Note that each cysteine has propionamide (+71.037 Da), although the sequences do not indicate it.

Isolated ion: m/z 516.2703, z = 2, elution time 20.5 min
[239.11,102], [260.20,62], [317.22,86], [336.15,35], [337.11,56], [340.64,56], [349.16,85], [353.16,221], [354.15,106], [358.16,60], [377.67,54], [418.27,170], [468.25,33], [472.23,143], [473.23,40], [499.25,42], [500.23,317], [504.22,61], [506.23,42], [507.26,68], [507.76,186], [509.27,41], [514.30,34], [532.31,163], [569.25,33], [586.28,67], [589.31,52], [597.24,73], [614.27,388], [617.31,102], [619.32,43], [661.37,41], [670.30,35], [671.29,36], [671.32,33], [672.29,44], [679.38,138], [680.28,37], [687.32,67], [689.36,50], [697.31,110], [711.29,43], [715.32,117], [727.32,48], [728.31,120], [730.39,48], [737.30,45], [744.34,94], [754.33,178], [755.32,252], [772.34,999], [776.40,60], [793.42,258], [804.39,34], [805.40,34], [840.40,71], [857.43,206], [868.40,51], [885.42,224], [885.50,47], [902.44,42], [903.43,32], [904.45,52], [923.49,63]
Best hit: unknown

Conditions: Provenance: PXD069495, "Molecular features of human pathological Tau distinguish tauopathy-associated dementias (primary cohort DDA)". This sample is of Homo sapiens origin. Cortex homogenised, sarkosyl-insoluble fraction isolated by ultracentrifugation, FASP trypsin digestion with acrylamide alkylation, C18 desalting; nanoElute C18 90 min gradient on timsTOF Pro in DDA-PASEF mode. Experimental condition: material: cerebral cortex; clinical group: chronic traumatic encephalopathy; extract: sarkosyl-insoluble fraction. The peptides come from proteins digested with trypsin. Note that the instrument was timsTOF Pro.